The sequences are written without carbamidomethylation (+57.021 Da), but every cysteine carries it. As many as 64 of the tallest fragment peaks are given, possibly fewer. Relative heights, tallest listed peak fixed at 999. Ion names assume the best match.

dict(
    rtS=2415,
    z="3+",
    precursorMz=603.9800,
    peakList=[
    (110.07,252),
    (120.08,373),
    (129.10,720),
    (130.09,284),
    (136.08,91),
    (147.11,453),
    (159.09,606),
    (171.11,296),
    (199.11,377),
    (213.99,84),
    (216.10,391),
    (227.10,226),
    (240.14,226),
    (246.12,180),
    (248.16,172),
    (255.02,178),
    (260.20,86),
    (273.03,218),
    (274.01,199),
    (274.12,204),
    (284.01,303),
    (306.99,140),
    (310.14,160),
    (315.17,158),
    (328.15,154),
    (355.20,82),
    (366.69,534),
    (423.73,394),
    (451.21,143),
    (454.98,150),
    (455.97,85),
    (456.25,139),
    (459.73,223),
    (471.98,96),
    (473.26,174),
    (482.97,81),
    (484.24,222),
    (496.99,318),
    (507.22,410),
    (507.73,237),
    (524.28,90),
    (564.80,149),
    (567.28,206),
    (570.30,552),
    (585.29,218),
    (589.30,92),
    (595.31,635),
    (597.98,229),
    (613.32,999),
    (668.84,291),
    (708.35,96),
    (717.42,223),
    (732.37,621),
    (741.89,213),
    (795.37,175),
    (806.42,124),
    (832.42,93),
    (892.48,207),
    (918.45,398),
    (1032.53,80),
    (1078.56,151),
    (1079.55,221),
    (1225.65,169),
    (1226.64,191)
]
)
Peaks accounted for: 110.07 imm. H; 120.08 imm. F; 129.10 y1-18; 130.09 y1-17; 147.11 y1; 159.09 imm. W; 171.11 a2; 199.11 b2; 227.10 internal PE; 248.16 y2; 310.14 b3-18; 328.15 b3; 355.20 internal PEK; 366.69 y6^2+; 451.21 y7-17^2+; 456.25 b4; 459.73 y7^2+; 484.24 internal PEKE; 524.28 y4; 564.80 y9^2+; 567.28 b5-18; 570.30 y14^3+; 585.29 b5; 595.31 y5; 597.98 precursor-18^3+; 613.32 y10^2+; 668.84 y11-18^2+; 708.35 b12^2+; 732.37 y6; 741.89 y12^2+; 806.42 y13^2+; 832.42 b14^2+; 892.48 b8; 918.45 y7; 1078.56 b9; 1225.65 y10
Putative peptide: TPEKEPPLWHAEFTK (high, 99%)
Mods: none
Monoisotopic mass: 1808.9097 Da
Precursor mass error: +4.7 ppm
Backbone bonds with an ion: 13 of 14

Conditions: The sample is from Homo sapiens. The enzyme used for digestion was trypsin. Fragmentation method: HCD.